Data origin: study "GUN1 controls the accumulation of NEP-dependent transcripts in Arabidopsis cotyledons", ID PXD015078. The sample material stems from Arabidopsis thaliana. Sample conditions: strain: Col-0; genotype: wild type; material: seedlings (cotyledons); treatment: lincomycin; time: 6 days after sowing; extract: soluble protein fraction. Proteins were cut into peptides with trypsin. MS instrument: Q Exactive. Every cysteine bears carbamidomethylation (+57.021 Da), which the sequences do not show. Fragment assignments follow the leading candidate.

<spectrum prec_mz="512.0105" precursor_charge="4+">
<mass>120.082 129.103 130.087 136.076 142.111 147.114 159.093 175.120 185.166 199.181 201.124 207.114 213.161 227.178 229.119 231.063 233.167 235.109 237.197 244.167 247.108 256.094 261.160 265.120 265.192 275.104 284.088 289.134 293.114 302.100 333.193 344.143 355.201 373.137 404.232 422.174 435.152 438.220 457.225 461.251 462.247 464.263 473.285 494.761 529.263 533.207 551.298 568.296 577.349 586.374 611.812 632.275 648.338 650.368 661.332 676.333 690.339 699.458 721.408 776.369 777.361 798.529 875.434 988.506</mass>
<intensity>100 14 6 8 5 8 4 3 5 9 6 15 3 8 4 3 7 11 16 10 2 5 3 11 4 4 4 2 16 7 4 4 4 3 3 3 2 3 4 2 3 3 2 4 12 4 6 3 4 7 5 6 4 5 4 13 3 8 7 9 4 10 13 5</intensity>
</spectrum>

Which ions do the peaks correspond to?
y1 +K = 147.114, y2 +P = 244.167, y5 +CKE = 661.332, y6 +D = 776.369, y7 +V = 875.434, y7++ = 438.220, y8 +I = 988.506, y8++ = 494.761, y9++ +F = 568.296, y10++ +S = 611.812, y11+++ +F = 457.225, b5 = 529.263, b6 +F = 676.333, y1-H2O = 129.103, y1-NH3 = 130.087, y3-H2O = 355.201, a6 = 648.338, internal IV-CO = 185.166, internal FS-CO = 207.114, internal IV = 213.161, internal DD = 231.063, internal FI-CO = 233.167, internal FS = 235.109, internal FI = 261.160, internal CK = 289.134, internal GDDF = 435.152, internal DCKE = 533.207, Imm-F = 120.082

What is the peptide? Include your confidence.
KIGDDFFSFIVDCKEPK - secure, 99%

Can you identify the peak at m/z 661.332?
m/z 661.332 is labelled y5, which refers to the last 5 residues (CKEPK), charge 1+.

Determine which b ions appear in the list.
b5 and b6.

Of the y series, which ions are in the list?
y1, y2, y5, y6, y7, y8, y9, y10 and y11.

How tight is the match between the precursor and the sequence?
Against the calculated m/z of 512.0067, the error is +7.5 ppm.